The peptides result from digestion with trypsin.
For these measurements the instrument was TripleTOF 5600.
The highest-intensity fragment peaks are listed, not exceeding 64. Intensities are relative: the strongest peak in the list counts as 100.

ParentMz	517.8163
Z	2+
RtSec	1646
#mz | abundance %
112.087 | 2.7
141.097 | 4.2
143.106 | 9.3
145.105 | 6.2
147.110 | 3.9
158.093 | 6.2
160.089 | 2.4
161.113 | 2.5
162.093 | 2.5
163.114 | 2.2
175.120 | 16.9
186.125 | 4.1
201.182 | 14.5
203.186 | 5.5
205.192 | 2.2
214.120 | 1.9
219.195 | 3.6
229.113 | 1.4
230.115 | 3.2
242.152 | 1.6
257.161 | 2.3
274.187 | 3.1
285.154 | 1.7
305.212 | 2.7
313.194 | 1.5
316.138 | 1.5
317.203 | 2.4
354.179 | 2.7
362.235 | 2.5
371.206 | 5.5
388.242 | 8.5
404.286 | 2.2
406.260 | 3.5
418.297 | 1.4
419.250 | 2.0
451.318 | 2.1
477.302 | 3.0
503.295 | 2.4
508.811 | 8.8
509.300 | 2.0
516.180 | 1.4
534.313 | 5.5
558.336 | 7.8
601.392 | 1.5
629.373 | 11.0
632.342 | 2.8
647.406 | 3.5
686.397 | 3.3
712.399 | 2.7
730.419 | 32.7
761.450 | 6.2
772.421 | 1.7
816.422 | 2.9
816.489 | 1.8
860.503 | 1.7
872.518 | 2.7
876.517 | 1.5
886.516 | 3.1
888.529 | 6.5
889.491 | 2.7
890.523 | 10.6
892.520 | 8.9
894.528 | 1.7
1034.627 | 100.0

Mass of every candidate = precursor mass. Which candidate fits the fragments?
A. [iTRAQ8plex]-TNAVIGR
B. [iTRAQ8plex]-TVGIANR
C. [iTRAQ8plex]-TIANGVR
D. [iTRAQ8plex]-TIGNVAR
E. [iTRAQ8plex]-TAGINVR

Answer: E ([iTRAQ8plex]-TAGINVR). Matching the b and y ions to the spectrum gives 4 for A, 4 for B, 6 for C, 4 for D and 10 for E.

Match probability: 99%
Fragment matches: y(1) 175.120; y(2) 274.187; y(5) 558.336; y(6) 629.373; b(1) 406.260; b(2) 477.302; b(3) 534.313; b(4) 647.406; b(5) 761.450; b(6) 860.503; y(1)-NH3 158.093; y(2)-NH3 257.161; y(3)-NH3 371.206; parent-H2O^2+ 508.811; parent-NH3^2+ 509.300; parent 1034.627; internal-AGI 242.152; internal-GIN 285.154; R-NH3 immonium 112.087; tag ion 305.212